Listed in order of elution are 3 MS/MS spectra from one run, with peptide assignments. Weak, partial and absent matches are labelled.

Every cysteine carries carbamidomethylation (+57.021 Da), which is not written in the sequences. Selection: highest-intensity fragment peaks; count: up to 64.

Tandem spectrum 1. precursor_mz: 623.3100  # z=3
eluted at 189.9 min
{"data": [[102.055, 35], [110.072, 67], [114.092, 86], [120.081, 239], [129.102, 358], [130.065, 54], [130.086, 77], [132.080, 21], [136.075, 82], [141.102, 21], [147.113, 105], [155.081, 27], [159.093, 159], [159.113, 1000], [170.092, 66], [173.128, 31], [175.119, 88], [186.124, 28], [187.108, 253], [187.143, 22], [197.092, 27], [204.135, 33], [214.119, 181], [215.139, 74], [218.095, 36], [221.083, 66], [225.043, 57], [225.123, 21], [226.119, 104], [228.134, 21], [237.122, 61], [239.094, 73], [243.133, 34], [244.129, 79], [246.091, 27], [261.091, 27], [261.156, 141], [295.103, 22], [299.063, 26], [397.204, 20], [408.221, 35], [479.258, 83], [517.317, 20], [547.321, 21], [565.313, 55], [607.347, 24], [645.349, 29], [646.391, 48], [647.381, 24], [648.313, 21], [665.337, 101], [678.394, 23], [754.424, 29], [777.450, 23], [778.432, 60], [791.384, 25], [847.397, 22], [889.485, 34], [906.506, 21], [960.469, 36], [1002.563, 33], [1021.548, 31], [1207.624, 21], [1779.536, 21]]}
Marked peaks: 147.113 = y_1; 261.156 = y_2; 408.221 = y_3; 479.258 = y_4; 665.337 = y_5; 778.432 = y_6; 906.506 = y_7; 1021.548 = y_8; 1207.624 = y_9; 791.384 = y_12^2; 187.108 = b_2; 129.102 = y_1-18; 130.086 = y_1-17; 244.129 = y_2-17; 648.313 = y_5-17; 889.485 = y_7-17; 159.113 = a_2; 186.124 = int(VN-28); 214.119 = int(VN); 218.095 = int(NM-28); 246.091 = int(NM); 261.091 = int(ME); 102.055 = Imm-E; 120.081 = Imm-F; 159.093 = Imm-W
Candidate sequences: {"SVVNMEWDKIWAFNK selected as M+1": "moderate, 80%", "SVVN(+0.98)MEWDKIWAFNK": "very weak, 5%"}

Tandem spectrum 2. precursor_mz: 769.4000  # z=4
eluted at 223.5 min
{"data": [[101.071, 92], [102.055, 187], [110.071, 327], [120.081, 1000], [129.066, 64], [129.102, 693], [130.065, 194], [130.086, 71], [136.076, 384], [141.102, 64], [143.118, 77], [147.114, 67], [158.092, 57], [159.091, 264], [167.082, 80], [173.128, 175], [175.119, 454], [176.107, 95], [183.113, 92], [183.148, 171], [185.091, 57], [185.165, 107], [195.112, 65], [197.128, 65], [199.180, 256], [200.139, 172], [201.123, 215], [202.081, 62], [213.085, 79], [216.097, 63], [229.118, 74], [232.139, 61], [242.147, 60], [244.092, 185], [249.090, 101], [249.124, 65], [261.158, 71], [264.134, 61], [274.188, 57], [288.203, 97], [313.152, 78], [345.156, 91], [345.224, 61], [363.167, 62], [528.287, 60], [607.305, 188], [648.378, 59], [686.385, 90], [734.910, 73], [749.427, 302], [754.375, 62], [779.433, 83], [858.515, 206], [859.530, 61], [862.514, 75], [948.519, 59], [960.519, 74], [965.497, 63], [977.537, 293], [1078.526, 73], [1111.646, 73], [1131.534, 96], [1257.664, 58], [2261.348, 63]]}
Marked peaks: 175.119 = y_1; 274.188 = y_2; 648.378 = y_5; 749.427 = y_6; 862.514 = y_7; 977.537 = y_8; 686.385 = y_12^2; 734.910 = y_13^2; 249.124 = b_2; 363.167 = b_3; 158.092 = y_1-17; 960.519 = y_8-17; 345.156 = b_3-18; 1131.534 = b_10-18; 607.305 = int(PPPSID); 120.081 = Imm-F; 159.091 = Imm-W
Candidate sequences: {"FTNIGPDTM(+15.99)RVTWAPPPSIDLTNFLVR": "strong, 90%"}

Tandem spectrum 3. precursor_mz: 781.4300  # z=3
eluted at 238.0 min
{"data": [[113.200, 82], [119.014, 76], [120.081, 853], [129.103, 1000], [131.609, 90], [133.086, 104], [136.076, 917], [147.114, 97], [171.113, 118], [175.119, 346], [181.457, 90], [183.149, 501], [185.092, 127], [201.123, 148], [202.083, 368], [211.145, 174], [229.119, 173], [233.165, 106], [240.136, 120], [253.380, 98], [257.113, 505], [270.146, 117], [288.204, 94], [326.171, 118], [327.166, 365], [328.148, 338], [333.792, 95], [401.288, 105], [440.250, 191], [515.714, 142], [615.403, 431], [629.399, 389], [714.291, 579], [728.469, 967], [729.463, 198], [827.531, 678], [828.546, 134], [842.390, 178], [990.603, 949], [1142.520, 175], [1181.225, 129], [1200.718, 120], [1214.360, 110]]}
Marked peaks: 175.119 = y_1; 288.204 = y_2; 401.288 = y_3; 629.399 = y_5; 728.469 = y_6; 827.531 = y_7; 990.603 = y_8; 202.083 = b_2; 326.171 = int(LDP); 136.076 = Imm-Y
Candidate sequences: {"SNVKPNSGELDPLYVVEVLLR selected as M+1": "moderate, 65%", "SNVKPN(+0.98)SGELDPLYVVEVLLR": "very weak, 25%"}

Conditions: Organism: Homo sapiens. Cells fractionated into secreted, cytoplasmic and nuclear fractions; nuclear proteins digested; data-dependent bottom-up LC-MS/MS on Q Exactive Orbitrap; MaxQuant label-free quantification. Sample conditions: material: primary fibroblasts; treatment: untreated control; extract: nuclear protein fraction; method: LC-MS/MS Q Exactive, data-dependent, label-free. Proteins were digested with trypsin. Fragmentation mode: HCD.